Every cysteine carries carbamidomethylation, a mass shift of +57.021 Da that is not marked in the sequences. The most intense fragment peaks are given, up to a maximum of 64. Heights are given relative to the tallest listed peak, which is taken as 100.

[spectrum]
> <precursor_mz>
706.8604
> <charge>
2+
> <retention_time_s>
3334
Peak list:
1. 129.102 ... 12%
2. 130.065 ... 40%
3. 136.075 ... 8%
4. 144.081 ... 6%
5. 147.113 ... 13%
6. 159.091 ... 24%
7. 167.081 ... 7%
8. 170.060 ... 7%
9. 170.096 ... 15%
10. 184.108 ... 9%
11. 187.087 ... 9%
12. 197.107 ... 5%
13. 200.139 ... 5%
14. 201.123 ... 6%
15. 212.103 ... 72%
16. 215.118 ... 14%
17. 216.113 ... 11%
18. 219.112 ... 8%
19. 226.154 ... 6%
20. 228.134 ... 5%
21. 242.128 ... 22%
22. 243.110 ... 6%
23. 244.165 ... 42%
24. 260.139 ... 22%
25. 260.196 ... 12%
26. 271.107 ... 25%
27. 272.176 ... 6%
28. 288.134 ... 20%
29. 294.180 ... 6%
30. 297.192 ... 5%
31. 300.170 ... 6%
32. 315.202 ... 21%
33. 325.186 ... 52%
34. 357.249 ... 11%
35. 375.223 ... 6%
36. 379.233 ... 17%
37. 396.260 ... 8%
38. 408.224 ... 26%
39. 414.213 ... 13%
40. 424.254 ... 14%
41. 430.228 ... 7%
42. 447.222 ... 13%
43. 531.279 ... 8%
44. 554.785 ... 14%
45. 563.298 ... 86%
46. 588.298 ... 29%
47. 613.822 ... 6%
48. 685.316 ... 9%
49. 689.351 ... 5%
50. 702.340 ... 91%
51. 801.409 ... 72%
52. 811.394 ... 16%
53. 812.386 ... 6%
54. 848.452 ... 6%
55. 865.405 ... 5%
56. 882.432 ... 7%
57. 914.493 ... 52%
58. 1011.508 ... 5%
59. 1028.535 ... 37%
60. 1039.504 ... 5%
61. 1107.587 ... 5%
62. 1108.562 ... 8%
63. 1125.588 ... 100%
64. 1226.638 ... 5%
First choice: WTPNLVNGTDAPK (prob. 0.99)
Modified residues: none | Molecular formula: C63H97N17O20 | Calculated monoisotopic mass: 1411.7096 Da | Intensity explained: 70% | Backbone bonds with an ion: 12 of 12 | Protein: Uncharacterized protein (PBR_0730, D8DT51) | Position in protein: 97-109 | Taxon: Segatella baroniae | Observed mass: 1411.706 Da | Order not shown by the fragments: none
Peaks accounted for: 147.11 (y_1), 244.17 (y_2), 315.20 (y_3), 430.23 (y_4), 531.28 (y_5), 588.30 (y_6), 702.34 (y_7), 801.41 (y_8), 914.49 (y_9), 1028.54 (y_10), 1125.59 (y_11), 563.30 (y_11^2+), 1226.64 (y_12), 613.82 (y_12^2+), 288.13 (b_2), 129.10 (y_1-H2O), 226.15 (y_2-H2O), 297.19 (y_3-H2O), 685.32 (y_7-NH3), 1011.51 (y_10-NH3), 1107.59 (y_11-H2O), 1108.56 (y_11-NH3), 554.79 (y_11-NH3^2+), 260.14 (a_2), 184.11 (internal-PN-CO), 200.14 (internal-NL-CO), 212.10 (internal-PN), 228.13 (internal-NL), 325.19 (internal-PNL), 424.25 (internal-PNLV), 159.09 (immonium W)

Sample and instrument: Sample: Segatella baroniae B14. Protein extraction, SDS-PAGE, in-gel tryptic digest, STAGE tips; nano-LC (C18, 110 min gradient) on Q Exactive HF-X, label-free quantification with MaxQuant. Recorded for this sample: strain: B14; material: cells; medium: M2-B. Peptides were generated by digestion with trypsin. Fragmentation: HCD.